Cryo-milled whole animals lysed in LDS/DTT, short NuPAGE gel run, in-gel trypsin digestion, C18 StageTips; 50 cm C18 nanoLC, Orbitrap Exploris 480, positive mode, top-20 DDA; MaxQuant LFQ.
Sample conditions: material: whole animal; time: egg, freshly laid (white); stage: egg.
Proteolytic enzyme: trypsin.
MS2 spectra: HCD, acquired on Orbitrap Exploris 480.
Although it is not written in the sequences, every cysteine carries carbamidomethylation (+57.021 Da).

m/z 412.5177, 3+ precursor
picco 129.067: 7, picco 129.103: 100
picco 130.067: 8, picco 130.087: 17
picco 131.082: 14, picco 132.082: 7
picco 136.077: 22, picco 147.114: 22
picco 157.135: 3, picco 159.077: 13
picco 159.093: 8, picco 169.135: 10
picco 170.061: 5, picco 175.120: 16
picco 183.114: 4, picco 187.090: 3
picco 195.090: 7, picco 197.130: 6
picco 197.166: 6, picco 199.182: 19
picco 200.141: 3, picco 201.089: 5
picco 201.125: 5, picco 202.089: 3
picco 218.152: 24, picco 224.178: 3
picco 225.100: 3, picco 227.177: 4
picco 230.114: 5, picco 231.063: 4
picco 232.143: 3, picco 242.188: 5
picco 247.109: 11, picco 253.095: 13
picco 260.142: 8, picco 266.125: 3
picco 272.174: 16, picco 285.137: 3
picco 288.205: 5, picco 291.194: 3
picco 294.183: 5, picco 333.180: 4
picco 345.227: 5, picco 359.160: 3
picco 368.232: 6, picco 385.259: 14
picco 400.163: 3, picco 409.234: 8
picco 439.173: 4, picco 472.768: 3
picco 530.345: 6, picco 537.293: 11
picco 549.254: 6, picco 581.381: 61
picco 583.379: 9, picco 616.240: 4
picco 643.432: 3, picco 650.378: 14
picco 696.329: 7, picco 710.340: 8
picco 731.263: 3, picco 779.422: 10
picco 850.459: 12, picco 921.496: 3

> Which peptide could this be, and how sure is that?
TWDHFTDDAK (prob. 99%)

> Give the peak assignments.
m/z 147.11: y1 +K
m/z 218.15: y2 +A
m/z 333.18: y3 +D
m/z 549.25: y5 +TD
m/z 696.33: y6 +F
m/z 129.10: y1-H2O
m/z 130.09: y1-NH3
m/z 200.14: y2-H2O
m/z 201.13: y2-NH3
m/z 266.13: y5-H2O^2+
m/z 260.14: a2
m/z 159.09: immonium W

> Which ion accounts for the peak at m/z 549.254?
The peak at m/z 549.254 is assigned to y5, which represents the last 5 residues (TDDAK), charge 1+.

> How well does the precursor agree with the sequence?
The calculated value is m/z 412.5158, and the resulting error is +4.7 ppm.